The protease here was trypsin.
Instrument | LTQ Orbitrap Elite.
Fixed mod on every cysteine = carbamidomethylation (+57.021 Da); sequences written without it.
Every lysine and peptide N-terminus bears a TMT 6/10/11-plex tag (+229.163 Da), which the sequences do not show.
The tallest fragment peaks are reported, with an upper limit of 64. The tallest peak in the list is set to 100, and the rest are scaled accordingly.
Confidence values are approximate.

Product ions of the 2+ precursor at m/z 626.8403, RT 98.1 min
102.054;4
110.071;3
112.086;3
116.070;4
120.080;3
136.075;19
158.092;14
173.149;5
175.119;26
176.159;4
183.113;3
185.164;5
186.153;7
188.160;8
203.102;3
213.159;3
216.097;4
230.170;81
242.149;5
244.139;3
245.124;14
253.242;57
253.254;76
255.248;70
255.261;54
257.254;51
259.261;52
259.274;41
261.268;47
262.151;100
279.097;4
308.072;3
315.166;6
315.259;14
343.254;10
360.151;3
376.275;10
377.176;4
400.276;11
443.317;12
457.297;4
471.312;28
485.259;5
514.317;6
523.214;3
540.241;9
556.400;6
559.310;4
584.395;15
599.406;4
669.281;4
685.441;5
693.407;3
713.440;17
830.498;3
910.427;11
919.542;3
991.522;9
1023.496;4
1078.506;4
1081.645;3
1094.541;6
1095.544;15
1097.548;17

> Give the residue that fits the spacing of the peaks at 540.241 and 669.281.
It works out to 129.040, which fits glutamate (E) (residue mass 129.043).

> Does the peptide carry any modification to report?
No modification to report.

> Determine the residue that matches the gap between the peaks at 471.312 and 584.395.
The peaks are 113.083 apart, matching leucine or isoleucine (L/I) with residue mass 113.084.

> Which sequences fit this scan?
{"LGAIEYDSR": "almost certain, 99%"}

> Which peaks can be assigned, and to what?
175.12 is y1 +R, 262.15 is y2 +S, 377.18 is y3 +D, 540.24 is y4 +Y, 669.28 is y5 +E, 910.43 is y8 +GAI, 343.25 is b1 +L, 400.28 is b2 +G, 471.31 is b3 +A, 584.40 is b4 +I, 713.44 is b5 +E, 991.52 is b7 +YD, 158.09 is y1-17, 244.14 is y2-18, 245.12 is y2-17, 360.15 is y3-17, 523.21 is y4-17, 315.26 is a1, 443.32 is a3, 556.40 is a4, 685.44 is a5, 242.15 is GAI internal, 102.05 is imm(E), 112.09 is imm(R-17), 136.08 is imm(Y), 230.17 is whole tag

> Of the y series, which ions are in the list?
y1, y2, y3, y4, y5 and y8.

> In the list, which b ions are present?
b1, b2, b3, b4, b5 and b7.

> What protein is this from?
Prominin 1 (MGAL_10B017791, A0A8B6FH33), residues 61 to 69.